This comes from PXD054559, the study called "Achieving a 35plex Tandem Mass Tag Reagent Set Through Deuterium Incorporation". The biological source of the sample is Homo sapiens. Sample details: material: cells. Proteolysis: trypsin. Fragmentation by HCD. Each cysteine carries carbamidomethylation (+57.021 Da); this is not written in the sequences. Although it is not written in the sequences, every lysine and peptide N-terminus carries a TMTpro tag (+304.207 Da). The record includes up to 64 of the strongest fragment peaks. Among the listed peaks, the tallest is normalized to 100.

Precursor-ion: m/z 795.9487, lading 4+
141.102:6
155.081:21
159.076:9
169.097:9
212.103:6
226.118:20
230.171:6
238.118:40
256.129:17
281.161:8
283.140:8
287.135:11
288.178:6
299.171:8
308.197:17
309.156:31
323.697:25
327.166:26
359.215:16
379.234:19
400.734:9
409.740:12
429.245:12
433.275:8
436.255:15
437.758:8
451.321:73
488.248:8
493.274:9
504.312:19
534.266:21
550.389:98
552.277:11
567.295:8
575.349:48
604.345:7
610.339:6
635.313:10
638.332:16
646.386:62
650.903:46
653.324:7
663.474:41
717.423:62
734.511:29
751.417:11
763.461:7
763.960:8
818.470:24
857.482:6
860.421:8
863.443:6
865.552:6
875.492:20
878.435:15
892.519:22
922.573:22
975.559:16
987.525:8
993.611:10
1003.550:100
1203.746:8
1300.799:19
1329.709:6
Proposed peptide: GAAAAATGQPGTAPAGTPGAPPLAGMAIVK - high
Molecular formula: C128[13C]14H236N34[15N]4O41S
Theoretical neutral mass: 3179.7622 Da
Precursor error: +1.1 ppm
Intensity explained: 76%
Bond coverage: 19 of 29
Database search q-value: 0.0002
Source protein: Transcription intermediary factor 1-beta (TRIM28, Q13263)
Residues: 525-554
Protein's organism: Homo sapiens
Measured neutral mass: 3179.766 Da
Residues whose order the peaks leave open: G1-A2, P10-A13, P14-T17, P18-A20, P22-L23
Fragment ions: b9 1003.55, y2 550.39, y1 451.32, b5 646.39, b6 717.42, b4 575.35, y10++ 650.90, y3 663.47, PGT-H2O internal 238.12, y4 734.51, PGTA internal 327.17, b7 818.47, y6 922.57, PG internal 155.08, b8 875.49, QP internal 226.12, APPL internal 379.23, b3 504.31, y10 1300.80, PGT internal 256.13, PPL internal 308.20, a9 975.56, PPLAG internal 436.26, TGQ internal 287.14, y7 993.61, AP internal 169.10, TG internal 159.08, PPLAGM internal 567.30, b2 433.28, GQP internal 283.14, y13++ 13C 763.96, y9 1203.75, y13++ 763.46, b13 1329.71, b8-H2O 857.48, AP-CO internal 141.10, y5 865.55